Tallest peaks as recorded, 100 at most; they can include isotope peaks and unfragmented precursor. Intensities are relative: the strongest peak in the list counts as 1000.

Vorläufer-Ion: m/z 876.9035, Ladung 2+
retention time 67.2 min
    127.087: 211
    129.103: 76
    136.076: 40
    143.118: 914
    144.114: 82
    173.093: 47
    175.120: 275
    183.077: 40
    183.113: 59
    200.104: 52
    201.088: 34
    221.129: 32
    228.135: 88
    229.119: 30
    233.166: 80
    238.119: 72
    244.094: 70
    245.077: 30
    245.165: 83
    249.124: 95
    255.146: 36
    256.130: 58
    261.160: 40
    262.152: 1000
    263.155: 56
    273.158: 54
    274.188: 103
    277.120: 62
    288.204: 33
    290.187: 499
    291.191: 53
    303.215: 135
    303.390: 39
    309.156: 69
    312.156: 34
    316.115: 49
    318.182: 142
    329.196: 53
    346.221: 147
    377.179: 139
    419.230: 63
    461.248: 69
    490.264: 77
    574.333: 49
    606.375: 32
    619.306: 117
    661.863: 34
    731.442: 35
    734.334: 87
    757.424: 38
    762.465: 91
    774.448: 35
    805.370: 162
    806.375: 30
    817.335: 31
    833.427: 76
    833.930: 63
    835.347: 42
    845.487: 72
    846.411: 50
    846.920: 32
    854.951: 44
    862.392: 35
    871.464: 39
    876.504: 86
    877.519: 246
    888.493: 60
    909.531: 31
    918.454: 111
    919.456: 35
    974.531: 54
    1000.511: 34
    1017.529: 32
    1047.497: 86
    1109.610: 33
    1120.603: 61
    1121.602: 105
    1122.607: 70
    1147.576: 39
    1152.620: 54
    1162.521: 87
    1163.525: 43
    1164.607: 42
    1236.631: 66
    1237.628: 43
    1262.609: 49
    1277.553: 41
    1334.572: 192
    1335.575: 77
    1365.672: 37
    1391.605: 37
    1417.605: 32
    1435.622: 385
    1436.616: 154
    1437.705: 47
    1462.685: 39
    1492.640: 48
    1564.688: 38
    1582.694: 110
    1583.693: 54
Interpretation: (+57.02)-IFTGDDELADELDSR
Estimated probability: 0.75
Not ruled out: anything else (prob. 0.25)
Observed mass: 1751.792 Da
Fragment assignments: 143.118 a1, 175.120 y1, 221.129 FT-28 internal, 229.119 LD internal, 245.077 DE internal, 249.124 FT internal, 262.152 y2, 263.155 y2 isotope, 290.187 a2, 291.191 a2 isotope, 316.115 ADE internal, 318.182 b2, 377.179 y3, 419.230 b3, 490.264 y4, 619.306 y5, 734.334 y6, 805.370 y7, 806.375 y7 isotope, 817.335 b7-18, 835.347 b7, 918.454 y8, 919.456 y8 isotope, 1047.497 y9, 1162.521 y10, 1163.525 y10 isotope, 1277.553 y11, 1334.572 y12, 1335.575 y12 isotope, 1417.605 y13-18, 1435.622 y13, 1436.616 y13 isotope, 1564.688 y14-18, 1582.694 y14, 1583.693 y14 isotope

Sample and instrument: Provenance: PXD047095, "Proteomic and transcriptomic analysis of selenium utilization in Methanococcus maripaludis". Sample organism: Methanococcus maripaludis. The study asks which genes and proteins of the methanogenic archaeon Methanococcus maripaludis respond to selenium supply. Five replicate cultures grown with selenite (culture 0) were serially passaged eight times in selenium-free medium (cultures 1 to 8), and the proteome and transcriptome of selenium-adequate and selenium-depleted cells were compared. Selenium sources and putative transporter mutants were further tested with a reporter strain. The peptides come from proteins digested with trypsin. Spectra were recorded on Q Exactive using HCD fragmentation.